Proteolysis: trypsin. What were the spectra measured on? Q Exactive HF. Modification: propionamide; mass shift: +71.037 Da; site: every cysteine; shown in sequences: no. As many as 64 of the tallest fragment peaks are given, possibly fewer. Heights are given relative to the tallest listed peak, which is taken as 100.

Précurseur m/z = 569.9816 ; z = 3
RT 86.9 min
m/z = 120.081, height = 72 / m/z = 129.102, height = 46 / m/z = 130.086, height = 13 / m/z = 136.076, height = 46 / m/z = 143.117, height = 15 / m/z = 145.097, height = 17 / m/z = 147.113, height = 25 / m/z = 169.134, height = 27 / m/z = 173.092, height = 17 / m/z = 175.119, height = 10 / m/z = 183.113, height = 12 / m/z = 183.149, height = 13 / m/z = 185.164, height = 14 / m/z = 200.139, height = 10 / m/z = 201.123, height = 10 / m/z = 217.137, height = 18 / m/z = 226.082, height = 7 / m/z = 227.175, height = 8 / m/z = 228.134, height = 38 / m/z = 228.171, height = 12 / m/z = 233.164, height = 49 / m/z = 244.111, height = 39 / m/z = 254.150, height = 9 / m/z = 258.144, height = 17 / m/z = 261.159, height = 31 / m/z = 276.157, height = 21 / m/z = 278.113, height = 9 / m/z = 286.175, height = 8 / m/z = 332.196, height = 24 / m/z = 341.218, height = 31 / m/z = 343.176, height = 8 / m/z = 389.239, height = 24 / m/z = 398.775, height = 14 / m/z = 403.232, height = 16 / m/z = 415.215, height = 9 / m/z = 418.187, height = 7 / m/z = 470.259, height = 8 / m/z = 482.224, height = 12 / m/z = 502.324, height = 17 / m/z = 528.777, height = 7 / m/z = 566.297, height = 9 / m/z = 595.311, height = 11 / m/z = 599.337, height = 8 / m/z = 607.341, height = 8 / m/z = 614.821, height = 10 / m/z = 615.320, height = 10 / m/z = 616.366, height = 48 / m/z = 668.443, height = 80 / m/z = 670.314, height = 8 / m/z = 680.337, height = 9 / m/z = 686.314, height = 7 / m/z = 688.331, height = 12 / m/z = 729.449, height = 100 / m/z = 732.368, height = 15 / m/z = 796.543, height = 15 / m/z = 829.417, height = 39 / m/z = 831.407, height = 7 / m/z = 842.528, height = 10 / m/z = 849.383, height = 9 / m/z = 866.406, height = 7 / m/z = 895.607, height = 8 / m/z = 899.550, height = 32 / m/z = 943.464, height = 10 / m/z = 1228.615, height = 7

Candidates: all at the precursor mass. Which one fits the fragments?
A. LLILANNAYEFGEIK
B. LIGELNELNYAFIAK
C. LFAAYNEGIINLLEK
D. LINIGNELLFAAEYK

Candidate C, LFAAYNEGIINLLEK. The counts of b and y ions that match are 3 for A, 3 for B, 14 for C and 3 for D.

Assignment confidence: 99%
Fragment matches: y6 (729.45), immonium F (120.08), a2 (233.16), y5 (616.37), immonium Y (136.08), y1-H2O (129.10), IN internal (228.13), y8 (899.55), b2 (261.16), IIN internal (341.22), y1 (147.11), y3 (389.24), b3 (332.20), y2 (276.16), y4 (502.32), y2-H2O (258.14), b4 (403.23), y1-NH3 (130.09), y7 (842.53), IN-CO internal (200.14), YN internal (278.11), b8-NH3 (849.38), b6 (680.34), b5 (566.30), NLLE internal (470.26), y5-NH3 (599.34), II internal (227.18), b8 (866.41)
Looks chimeric with: LM(+15.99)NESLMLVTALNPHIGYDK, charge 4, m/z 569.54; its peaks: y4 (482.22), y5 (595.31), y6 (732.37), y7 (829.42), y8 (943.46)